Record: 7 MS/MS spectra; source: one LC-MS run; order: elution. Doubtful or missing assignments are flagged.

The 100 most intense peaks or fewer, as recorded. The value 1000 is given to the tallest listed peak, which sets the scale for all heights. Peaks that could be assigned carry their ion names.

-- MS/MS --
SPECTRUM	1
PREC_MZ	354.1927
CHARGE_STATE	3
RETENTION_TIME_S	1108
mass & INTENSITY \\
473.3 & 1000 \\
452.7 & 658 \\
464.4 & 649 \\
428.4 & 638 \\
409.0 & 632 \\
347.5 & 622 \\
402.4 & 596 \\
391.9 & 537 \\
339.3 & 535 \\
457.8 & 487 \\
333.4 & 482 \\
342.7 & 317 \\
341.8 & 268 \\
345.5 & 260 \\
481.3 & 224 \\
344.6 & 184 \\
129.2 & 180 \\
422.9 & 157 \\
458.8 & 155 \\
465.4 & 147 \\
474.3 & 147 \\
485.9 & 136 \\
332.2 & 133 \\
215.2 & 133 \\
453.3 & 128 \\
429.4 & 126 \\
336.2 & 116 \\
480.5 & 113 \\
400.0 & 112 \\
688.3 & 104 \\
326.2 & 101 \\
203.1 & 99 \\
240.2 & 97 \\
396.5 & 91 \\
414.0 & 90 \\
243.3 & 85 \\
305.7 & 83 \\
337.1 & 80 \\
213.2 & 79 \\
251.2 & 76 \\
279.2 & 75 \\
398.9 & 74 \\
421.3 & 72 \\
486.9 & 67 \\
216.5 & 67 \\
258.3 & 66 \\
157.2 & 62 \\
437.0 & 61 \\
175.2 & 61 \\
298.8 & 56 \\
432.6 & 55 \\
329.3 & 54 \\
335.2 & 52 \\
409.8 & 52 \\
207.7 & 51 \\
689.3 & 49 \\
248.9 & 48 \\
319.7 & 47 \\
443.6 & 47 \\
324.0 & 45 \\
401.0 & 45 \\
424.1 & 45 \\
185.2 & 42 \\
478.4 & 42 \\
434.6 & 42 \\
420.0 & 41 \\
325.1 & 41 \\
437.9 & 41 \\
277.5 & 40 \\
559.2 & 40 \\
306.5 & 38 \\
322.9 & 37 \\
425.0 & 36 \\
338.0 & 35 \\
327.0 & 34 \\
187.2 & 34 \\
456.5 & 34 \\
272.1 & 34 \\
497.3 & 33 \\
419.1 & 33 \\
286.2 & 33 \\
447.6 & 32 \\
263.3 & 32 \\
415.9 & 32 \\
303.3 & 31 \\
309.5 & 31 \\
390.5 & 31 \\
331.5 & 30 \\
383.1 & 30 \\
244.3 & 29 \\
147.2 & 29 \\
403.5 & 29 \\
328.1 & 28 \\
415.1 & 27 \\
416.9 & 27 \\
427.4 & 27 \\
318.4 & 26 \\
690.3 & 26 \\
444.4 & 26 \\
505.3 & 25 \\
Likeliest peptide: no confident match
Observed mass: 1059.556 Da

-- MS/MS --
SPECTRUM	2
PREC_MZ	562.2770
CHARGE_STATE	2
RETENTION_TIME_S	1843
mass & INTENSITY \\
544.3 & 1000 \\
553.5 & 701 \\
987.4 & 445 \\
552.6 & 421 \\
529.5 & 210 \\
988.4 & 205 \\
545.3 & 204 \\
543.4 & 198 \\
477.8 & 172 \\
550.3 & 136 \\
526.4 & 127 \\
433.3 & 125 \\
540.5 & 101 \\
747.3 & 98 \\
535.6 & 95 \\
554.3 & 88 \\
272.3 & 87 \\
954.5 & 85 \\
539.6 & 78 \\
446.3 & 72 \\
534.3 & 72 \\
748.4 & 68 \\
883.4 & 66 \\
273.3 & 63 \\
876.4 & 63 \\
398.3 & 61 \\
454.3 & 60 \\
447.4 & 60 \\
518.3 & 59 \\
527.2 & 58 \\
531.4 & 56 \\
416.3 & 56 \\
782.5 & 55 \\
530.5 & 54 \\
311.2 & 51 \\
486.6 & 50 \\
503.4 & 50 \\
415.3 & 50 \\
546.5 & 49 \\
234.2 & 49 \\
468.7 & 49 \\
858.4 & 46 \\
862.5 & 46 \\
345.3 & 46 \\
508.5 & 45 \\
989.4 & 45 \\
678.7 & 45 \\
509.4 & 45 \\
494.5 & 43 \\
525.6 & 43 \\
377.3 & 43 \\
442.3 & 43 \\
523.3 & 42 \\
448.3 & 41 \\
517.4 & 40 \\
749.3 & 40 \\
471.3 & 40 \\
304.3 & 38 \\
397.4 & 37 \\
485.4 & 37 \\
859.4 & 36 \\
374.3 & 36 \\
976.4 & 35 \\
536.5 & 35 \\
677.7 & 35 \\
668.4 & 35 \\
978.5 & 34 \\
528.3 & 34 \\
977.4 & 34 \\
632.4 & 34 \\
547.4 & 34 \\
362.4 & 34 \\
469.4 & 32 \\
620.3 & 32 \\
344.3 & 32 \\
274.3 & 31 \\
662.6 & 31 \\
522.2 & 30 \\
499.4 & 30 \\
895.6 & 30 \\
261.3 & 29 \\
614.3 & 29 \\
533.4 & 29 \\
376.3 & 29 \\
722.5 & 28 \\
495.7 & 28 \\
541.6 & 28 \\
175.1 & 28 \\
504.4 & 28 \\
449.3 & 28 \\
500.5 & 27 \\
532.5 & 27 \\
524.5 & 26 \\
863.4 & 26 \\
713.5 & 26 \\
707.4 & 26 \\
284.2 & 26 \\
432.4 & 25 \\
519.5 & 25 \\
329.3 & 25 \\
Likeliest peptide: unknown
Observed mass: 1122.539 Da

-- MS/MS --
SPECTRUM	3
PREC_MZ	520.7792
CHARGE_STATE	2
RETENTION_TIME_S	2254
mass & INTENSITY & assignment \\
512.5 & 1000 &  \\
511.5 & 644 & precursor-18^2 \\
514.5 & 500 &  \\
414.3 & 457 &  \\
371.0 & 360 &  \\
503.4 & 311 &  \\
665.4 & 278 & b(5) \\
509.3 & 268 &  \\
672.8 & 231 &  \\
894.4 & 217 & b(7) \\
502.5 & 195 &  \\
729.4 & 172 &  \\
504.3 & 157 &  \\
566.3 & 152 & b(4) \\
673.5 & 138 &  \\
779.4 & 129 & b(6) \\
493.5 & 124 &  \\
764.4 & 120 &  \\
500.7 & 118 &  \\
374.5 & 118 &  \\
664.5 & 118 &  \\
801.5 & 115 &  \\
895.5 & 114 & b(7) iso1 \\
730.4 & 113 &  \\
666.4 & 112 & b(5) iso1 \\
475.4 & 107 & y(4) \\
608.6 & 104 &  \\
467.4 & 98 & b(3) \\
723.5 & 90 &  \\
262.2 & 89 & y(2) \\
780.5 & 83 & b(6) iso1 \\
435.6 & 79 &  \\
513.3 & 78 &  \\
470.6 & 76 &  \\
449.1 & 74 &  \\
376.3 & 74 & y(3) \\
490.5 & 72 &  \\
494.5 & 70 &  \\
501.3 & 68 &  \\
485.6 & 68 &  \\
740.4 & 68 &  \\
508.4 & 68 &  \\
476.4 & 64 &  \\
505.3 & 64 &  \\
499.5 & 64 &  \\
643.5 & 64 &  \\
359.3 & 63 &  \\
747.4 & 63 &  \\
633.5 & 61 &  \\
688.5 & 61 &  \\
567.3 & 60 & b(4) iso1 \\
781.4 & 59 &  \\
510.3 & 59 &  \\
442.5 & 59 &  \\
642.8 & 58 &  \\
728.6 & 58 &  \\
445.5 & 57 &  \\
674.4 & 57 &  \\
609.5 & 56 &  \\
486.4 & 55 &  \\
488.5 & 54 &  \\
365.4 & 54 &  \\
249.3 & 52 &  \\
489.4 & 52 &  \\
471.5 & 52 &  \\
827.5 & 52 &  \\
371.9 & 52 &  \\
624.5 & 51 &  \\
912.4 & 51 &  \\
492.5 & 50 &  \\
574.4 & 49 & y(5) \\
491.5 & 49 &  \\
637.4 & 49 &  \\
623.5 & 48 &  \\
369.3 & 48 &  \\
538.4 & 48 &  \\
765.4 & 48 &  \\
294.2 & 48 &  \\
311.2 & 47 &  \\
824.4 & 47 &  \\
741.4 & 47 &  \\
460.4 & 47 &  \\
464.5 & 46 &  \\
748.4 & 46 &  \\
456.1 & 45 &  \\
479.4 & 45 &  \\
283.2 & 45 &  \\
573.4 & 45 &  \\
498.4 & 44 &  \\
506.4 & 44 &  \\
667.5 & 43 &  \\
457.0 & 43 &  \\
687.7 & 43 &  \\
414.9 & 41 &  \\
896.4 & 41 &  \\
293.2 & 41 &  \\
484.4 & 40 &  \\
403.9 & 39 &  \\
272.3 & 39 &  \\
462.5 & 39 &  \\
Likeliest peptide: RYFVVNDK, probability 70%
Observed mass: 1039.544 Da

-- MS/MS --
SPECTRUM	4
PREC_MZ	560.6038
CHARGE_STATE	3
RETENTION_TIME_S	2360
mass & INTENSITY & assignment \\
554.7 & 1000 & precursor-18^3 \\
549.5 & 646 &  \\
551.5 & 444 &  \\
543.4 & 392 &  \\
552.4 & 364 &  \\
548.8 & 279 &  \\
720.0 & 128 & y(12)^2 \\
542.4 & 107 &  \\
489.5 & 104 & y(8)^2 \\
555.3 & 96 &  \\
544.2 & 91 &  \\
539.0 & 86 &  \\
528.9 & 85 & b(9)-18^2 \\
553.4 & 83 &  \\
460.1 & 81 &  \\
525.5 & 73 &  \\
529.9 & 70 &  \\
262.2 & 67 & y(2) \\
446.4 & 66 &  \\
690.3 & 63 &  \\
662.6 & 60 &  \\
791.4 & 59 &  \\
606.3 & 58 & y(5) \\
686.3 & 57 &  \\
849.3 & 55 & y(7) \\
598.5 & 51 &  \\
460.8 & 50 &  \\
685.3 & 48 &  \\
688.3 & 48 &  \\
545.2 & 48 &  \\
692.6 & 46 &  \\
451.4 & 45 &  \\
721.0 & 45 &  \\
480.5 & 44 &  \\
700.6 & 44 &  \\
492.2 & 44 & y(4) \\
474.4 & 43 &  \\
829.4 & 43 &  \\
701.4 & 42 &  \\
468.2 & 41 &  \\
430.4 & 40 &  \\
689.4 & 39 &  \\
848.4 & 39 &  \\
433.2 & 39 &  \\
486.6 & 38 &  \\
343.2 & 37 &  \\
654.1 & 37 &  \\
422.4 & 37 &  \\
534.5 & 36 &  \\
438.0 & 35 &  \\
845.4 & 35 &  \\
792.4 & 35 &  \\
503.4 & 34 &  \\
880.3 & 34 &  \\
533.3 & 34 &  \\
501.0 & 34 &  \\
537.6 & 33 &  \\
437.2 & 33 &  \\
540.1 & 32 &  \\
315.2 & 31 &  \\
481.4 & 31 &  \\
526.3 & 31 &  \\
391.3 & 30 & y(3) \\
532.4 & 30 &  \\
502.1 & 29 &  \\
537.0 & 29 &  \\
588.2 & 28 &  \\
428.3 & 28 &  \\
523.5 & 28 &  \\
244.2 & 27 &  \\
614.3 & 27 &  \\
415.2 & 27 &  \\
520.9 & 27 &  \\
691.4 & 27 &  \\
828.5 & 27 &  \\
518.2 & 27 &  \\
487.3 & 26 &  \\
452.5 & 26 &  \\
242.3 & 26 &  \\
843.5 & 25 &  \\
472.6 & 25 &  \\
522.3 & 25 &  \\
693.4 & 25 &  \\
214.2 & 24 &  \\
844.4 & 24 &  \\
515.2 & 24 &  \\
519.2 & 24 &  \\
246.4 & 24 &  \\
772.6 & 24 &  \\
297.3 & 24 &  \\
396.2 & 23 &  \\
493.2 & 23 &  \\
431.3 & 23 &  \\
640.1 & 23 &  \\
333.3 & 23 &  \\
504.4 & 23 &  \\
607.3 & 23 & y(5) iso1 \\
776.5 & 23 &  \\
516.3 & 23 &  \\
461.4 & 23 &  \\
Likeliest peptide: QLDQAFKNENTESR, probability 98%
Calculated monoisotopic mass: 1678.7911 Da; Observed mass: 1678.790 Da; Stretches of unproven order: Q1-L2, D3-F6, N8-E9, S13-R14

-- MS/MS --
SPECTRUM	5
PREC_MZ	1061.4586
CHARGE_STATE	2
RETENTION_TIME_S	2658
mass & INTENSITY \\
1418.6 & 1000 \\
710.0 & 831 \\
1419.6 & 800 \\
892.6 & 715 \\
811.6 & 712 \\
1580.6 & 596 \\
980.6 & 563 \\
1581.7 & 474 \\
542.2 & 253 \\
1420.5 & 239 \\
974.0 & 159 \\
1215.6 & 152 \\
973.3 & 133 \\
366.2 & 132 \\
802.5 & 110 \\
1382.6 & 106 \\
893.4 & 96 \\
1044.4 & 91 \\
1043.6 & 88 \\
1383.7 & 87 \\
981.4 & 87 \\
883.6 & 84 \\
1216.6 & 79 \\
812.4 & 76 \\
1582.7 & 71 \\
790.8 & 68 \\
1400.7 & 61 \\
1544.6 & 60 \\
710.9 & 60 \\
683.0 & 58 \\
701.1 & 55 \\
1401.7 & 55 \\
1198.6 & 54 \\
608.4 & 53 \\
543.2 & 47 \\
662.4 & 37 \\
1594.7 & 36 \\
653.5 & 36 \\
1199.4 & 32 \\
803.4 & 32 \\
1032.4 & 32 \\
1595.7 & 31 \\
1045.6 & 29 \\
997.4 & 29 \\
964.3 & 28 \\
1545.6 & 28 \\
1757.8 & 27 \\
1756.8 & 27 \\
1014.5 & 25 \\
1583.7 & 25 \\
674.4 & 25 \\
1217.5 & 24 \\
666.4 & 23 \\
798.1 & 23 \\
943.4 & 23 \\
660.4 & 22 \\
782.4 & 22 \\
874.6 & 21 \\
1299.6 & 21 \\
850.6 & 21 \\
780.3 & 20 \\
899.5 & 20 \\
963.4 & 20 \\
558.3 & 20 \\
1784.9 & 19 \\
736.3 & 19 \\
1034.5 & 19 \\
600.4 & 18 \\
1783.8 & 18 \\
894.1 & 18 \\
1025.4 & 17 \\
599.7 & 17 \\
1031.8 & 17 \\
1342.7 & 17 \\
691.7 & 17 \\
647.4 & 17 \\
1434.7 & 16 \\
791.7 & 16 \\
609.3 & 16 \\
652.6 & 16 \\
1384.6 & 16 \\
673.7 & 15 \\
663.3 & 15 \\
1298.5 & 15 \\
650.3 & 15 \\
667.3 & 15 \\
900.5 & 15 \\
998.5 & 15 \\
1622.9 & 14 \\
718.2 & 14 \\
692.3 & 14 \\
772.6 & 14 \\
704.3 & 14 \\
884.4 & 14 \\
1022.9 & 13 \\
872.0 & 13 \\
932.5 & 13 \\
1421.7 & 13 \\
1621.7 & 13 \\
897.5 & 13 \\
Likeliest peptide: not identified
Observed mass: 2120.903 Da

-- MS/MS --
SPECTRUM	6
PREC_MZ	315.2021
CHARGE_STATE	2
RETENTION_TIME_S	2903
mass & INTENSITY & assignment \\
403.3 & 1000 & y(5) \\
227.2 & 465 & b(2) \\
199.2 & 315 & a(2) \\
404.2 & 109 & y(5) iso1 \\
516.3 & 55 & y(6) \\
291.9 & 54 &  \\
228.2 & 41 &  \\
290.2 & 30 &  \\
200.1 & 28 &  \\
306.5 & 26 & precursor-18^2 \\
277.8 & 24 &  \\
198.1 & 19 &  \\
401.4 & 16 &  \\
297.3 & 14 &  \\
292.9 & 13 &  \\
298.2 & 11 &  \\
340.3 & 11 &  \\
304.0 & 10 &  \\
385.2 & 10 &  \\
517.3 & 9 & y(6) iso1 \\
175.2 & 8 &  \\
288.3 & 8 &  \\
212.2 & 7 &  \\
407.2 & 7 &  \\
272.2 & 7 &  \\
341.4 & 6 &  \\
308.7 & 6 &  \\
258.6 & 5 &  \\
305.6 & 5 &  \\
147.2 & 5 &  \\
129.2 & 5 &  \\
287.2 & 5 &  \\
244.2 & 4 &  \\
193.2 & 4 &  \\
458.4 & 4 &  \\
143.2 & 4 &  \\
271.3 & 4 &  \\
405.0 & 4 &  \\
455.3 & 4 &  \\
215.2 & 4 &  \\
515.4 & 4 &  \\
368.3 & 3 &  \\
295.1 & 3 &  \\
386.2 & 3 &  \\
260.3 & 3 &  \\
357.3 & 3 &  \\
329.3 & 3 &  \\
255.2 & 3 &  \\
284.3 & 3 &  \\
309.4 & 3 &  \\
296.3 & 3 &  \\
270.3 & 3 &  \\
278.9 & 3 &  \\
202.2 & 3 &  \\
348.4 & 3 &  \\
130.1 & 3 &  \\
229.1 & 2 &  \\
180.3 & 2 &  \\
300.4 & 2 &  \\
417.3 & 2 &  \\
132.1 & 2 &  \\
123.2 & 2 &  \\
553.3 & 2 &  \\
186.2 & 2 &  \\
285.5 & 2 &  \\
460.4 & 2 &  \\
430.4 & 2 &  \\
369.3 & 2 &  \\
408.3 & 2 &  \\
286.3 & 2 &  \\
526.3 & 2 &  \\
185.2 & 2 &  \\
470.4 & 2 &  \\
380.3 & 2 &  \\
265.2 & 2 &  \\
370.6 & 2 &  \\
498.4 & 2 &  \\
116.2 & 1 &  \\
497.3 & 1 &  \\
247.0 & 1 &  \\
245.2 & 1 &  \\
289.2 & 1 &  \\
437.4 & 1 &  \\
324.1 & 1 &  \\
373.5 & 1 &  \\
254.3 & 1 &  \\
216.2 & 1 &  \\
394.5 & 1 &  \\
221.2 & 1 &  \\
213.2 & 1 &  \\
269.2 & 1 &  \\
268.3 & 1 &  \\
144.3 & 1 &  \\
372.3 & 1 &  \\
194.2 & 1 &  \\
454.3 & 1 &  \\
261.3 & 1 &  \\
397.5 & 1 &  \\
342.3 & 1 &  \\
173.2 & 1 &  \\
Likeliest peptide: LIAGGAK, probability 70%
Observed mass: 628.390 Da

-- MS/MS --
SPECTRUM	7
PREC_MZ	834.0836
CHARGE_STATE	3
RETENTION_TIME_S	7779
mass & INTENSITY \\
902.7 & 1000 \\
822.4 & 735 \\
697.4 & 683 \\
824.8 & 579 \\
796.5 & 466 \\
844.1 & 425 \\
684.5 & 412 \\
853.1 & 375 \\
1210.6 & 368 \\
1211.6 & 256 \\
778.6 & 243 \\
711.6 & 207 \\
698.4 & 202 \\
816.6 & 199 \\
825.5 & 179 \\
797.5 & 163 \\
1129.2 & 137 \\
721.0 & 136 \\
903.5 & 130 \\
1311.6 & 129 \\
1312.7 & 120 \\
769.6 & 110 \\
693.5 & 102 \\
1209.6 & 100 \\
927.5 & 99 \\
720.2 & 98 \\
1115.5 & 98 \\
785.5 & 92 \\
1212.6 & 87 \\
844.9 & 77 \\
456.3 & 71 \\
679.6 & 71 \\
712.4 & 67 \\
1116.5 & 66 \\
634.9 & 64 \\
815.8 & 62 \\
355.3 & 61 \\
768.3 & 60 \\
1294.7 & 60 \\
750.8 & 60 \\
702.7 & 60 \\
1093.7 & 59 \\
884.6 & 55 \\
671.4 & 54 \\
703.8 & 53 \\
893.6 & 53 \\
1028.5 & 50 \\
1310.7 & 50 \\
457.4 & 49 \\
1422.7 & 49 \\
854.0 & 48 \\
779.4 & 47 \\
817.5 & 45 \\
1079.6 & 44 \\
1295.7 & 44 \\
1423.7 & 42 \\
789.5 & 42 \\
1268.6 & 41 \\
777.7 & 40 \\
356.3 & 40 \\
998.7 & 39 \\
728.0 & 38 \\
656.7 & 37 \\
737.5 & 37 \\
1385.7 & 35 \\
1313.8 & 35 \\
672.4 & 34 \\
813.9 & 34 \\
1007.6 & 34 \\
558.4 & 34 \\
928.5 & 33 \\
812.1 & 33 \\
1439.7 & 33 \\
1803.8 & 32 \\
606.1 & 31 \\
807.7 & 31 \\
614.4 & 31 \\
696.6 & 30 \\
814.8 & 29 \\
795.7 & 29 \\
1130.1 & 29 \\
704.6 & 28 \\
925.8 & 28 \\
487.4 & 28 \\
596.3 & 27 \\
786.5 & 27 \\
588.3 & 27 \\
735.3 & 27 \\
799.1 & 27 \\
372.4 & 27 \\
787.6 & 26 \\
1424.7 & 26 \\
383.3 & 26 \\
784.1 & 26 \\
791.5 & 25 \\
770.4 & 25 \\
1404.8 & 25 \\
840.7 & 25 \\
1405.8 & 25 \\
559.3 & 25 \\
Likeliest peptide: no peptide assigned
Observed mass: 2499.229 Da

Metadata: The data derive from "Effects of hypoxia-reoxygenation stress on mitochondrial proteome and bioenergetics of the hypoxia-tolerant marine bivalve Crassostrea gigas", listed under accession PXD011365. Biological source: Magallana gigas. Experimental condition: material: gill mitochondria; extract: phosphoprotein-enriched mitochondrial proteins. Enzyme: trypsin. Fragmented by CID. Fragment tolerance: 0.5 m/z.